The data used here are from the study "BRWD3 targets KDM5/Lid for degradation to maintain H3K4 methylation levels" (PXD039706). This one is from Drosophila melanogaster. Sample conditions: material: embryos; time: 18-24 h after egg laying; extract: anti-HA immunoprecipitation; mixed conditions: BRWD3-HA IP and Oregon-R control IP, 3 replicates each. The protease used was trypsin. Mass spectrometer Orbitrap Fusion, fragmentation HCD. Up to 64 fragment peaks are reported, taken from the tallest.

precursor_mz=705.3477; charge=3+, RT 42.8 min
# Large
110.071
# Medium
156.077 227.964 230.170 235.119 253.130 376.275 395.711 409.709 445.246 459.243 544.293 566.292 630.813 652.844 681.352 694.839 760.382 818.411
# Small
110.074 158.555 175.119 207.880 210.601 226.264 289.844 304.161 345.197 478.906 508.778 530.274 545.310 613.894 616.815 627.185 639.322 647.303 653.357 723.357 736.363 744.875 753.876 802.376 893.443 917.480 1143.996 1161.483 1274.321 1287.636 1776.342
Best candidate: [TMT6plex]-DAQHHVVDEQTQIMPH [99%]
Modified residues: a TMT 6/10/11-plex tag on the N-terminus
Molecular formula: C87[13C]4H141N26[15N]O29S
Calculated mass: 2113.0214 Da
Bonds covered: 11 of 15
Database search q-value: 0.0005
Species: Drosophila melanogaster
Cleavage: one end was not made by the enzyme
Order taken from the database: A2-Q3, T11-M14
Peaks accounted for: 110.071 [imm. H], 156.077 [y1], 230.170 [cleaved tag], 235.119 [y2-H2O], 253.130 [y2], 345.197 [b1], 409.709 [b5++], 459.243 [b6++], 508.778 [b7++], 544.293 [b3], 566.292 [b8++], 630.813 [b9++], 653.357 [a4], 681.352 [b4], 694.839 [b10++], 736.363 [b11-H2O++], 818.411 [b5], 917.480 [b6]